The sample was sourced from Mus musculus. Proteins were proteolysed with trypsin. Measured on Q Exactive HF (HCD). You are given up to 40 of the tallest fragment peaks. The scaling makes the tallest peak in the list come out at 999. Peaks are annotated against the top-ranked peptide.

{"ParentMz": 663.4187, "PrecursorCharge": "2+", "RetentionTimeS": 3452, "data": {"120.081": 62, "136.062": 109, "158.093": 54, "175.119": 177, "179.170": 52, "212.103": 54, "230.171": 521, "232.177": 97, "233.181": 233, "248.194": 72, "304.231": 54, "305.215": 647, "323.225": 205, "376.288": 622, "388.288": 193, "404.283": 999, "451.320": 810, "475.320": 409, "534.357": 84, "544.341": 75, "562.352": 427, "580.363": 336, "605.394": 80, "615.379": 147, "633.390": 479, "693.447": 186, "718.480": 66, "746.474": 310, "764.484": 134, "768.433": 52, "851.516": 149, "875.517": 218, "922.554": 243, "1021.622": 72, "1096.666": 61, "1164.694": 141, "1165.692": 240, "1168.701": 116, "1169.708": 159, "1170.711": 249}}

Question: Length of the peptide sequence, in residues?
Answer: Residue count: 7.

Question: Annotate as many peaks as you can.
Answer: 451.320 y1 +K(+304.21), 580.363 y2 +E, 693.447 y3 +L, 764.484 y4 +A, 851.516 y5 +S, 922.554 y6 +A, 404.283 b1 +(+304.21)-V, 475.320 b2 +A, 562.352 b3 +S, 633.390 b4 +A, 746.474 b5 +L, 875.517 b6 +E, 544.341 b3-H2O, 615.379 b4-H2O, 376.288 a1, 534.357 a3, 605.394 a4, 718.480 a5, 305.215 cleaved tag

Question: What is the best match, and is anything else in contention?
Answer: (+304.21)-VASALEK(+304.21) 0.99